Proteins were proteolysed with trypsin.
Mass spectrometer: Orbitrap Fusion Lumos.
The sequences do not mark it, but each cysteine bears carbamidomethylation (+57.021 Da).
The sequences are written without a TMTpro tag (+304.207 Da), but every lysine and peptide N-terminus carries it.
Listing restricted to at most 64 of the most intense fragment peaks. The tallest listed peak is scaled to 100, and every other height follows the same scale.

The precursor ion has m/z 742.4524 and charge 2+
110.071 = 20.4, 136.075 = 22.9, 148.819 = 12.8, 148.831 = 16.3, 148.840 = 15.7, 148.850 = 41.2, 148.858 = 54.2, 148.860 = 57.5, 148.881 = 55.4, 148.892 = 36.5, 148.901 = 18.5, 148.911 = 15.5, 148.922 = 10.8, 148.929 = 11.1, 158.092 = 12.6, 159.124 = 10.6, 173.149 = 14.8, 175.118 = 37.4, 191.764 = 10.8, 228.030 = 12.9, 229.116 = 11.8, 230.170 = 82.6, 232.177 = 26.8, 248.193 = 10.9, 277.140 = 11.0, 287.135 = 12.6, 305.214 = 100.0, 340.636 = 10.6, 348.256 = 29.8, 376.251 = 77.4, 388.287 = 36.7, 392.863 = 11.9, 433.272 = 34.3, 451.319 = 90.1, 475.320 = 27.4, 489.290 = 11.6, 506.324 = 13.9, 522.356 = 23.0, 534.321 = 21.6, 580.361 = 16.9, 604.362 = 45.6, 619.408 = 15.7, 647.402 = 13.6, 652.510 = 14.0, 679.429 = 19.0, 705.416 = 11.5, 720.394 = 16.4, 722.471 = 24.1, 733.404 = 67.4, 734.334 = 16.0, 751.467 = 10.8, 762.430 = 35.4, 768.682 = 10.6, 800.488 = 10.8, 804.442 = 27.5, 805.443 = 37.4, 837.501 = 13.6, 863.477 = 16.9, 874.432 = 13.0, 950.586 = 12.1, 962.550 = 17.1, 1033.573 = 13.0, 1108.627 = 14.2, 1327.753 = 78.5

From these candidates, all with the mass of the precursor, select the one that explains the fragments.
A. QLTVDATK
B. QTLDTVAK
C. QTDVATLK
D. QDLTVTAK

Candidate B: QTLDTVAK.

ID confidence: 0.99
Assignments:
m/z 305.21: cleaved tag
m/z 451.32: y1
m/z 762.43: b4
m/z 433.27: b1
m/z 722.47: y4
m/z 522.36: y2
m/z 534.32: b2
m/z 962.55: b6
m/z 863.48: b5
m/z 619.41: a3
m/z 506.32: a2
m/z 647.40: b3
m/z 837.50: y5
m/z 1033.57: b7
m/z 950.59: y6
Likely co-fragmented peptide: AVEEAVEK [z=2] - b2 475.32, y2 580.36, b3 604.36, y3 679.43, b4 733.40, b5 804.44